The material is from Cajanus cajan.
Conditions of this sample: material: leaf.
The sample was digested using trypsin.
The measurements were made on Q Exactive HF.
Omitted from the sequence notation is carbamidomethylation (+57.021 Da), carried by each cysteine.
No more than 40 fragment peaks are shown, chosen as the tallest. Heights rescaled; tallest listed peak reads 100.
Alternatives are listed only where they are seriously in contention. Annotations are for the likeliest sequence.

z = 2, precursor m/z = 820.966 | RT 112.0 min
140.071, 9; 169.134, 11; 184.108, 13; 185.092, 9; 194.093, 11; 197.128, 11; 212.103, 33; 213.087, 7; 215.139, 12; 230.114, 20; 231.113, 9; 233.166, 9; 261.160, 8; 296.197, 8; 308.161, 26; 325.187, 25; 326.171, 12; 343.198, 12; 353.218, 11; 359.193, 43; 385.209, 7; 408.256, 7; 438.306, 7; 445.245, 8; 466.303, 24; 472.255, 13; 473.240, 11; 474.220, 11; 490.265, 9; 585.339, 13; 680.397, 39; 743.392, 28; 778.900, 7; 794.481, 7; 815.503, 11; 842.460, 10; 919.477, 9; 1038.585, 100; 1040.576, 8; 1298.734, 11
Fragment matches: {"359.193": "y3 +PDK", "474.220": "y4 +D", "743.392": "y7 +GLV", "842.460": "y8 +V", "1038.585": "y10 +PV", "1298.734": "y12 +FL", "230.114": "b2 +QT", "343.198": "b3 +I", "490.265": "b4 +F", "212.103": "b2-H2O", "213.087": "b2-NH3", "325.187": "b3-H2O", "326.171": "b3-NH3", "472.255": "b4-H2O", "473.240": "b4-NH3", "585.339": "b5-H2O", "169.134": "internal-PV-CO", "197.128": "internal-PV", "215.139": "internal-TI", "233.166": "internal-IF-CO", "261.160": "internal-IF", "296.197": "internal-PVV", "353.218": "internal-PVVG", "385.209": "internal-GLVD", "466.303": "internal-PVVGL"}
Sequence: QTIFLPVVGLVDPDK, probability 0.99
PTMs: none
Calculated monoisotopic mass: 1639.9185 Da
Explained intensity: 72%
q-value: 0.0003
Protein match: 26S protease regulatory subunit 6A isogeny (KK1_006984, A0A151U4U9)
Species: Cajanus cajan
Precursor neutral mass: 1639.917 Da